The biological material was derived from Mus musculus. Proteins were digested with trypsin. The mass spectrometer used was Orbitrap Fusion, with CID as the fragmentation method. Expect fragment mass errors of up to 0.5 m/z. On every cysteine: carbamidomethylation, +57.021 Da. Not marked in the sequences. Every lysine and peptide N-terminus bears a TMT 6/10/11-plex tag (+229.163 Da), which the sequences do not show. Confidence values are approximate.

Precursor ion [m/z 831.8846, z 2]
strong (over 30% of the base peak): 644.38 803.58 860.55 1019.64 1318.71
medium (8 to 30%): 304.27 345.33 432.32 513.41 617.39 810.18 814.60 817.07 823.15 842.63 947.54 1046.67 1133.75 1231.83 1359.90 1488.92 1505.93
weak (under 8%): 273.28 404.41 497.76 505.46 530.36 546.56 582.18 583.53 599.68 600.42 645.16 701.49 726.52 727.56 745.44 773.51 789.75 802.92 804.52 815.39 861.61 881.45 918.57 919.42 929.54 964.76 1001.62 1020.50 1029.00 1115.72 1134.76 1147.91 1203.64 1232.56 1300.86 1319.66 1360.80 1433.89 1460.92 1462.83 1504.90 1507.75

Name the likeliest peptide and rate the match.
DSPDTDSVSPEER (almost certain, 99%)

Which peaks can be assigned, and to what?
  304.27 y2
  530.36 y4
  617.39 y5
  803.58 y7
  918.57 y8
  1019.64 y9
  1231.83 y11
  1318.71 y12
  345.33 b1
  432.32 b2
  644.38 b4
  745.44 b5
  860.55 b6
  947.54 b7
  1046.67 b8
  1133.75 b9
  1359.90 b11
  1488.92 b12
  513.41 y4-NH3
  600.42 y5-NH3
  1001.62 y9-H2O
  1300.86 y12-H2O
  727.56 b5-H2O
  842.63 b6-H2O
  929.54 b7-H2O
  1115.72 b9-H2O
  404.41 a2
  823.15 precursor-H2O++
  804.52 y7 isotope
  861.61 b6 isotope
  919.42 y8 isotope
  1020.50 y9 isotope
  1319.66 y12 isotope
  1360.80 b11 isotope

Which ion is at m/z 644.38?
Identity of m/z 644.38: b4 - the first 4 residues (DSPD), charge 1+.

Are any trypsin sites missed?
No.

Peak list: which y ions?
y2, y4, y5, y7, y8, y9, y11 and y12.